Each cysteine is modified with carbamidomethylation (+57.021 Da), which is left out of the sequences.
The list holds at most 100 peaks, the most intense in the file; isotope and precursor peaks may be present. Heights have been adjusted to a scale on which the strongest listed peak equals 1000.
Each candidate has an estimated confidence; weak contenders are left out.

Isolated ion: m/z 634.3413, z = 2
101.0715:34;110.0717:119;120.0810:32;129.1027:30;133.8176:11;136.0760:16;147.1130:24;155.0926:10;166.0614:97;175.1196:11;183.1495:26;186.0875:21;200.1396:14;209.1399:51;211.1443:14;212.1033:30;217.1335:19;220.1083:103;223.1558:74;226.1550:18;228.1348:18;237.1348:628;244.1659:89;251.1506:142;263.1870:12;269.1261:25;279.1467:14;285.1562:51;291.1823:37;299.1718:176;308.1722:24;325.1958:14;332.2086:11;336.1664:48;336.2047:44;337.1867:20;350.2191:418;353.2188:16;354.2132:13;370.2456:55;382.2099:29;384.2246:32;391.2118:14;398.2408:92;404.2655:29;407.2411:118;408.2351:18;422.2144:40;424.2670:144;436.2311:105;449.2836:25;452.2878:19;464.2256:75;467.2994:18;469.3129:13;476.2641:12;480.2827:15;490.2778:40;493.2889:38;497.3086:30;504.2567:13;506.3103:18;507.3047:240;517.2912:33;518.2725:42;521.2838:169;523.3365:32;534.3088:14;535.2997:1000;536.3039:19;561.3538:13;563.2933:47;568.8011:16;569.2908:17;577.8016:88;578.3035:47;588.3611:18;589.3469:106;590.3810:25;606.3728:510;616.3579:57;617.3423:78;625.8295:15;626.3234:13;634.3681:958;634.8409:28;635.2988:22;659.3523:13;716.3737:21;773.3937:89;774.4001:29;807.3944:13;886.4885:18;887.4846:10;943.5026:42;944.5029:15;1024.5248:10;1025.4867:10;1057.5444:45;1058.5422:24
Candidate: LPNGLGGPNGFPK
Reliability: high, 90%
Other possibilities: none found
Mods: none; Molecular formula: C58H90N16O16; Theoretical neutral mass: 1266.6721 Da; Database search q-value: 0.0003; Precursor neutral mass: 1266.668 Da; Order not fixed by the main ion series: P8-F11
Fragment matches:
120.0810	imm. F
129.1027	y1-H2O
147.1130	y1
183.1495	a2
211.1443	b2
226.1550	y2-H2O
244.1659	y2
354.2132	a4
382.2099	b4
534.3088	b6-H2O
569.2908	y12-NH3^2
577.8016	y12^2
578.3035	y12^2 iso1
625.8295	parent-NH3^2
659.3523	y6
716.3737	y7
773.3937	y8
774.4001	y8 iso1
943.5026	y10
944.5029	y10 iso1
1024.5248	b11
1057.5444	y11
1058.5422	y11 iso1

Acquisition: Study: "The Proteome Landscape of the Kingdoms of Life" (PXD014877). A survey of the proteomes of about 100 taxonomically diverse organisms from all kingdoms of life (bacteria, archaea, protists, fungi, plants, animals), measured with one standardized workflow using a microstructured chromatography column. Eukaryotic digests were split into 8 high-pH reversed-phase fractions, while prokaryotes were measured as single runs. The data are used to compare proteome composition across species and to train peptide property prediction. Conditions of this sample: organism: Gallus gallus; fraction: high-pH fraction 7. Proteolytic enzyme: trypsin. The peptide ions were fragmented by HCD; the mass spectrometer was Q Exactive.